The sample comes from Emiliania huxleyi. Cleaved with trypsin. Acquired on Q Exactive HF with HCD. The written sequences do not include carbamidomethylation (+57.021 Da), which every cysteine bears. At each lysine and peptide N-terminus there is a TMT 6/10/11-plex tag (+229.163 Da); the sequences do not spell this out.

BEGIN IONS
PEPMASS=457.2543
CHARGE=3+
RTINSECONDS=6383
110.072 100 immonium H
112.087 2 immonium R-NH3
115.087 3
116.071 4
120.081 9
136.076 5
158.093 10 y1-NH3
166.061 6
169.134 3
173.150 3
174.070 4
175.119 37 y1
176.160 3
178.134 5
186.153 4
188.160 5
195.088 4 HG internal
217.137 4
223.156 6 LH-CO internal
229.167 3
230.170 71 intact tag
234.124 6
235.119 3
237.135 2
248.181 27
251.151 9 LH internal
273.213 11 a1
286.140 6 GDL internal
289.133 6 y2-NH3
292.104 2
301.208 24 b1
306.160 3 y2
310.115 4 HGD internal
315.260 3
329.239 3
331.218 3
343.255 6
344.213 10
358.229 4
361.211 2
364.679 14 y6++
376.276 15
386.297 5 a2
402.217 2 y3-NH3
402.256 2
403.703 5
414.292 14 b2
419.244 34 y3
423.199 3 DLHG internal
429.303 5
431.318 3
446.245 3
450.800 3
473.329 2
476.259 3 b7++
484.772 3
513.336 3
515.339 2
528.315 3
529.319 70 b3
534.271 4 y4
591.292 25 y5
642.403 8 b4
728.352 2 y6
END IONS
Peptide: AIDLHGDLMR
Match confidence: near certain, 99%
Mods: only the fixed ones
Elemental formula: C56[13C]4H101N16[15N]O17S
Calculated mass: 1368.7387 Da
Mass error: +1.8 ppm
Matched intensity: 73%
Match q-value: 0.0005
Neutral mass: 1368.741 Da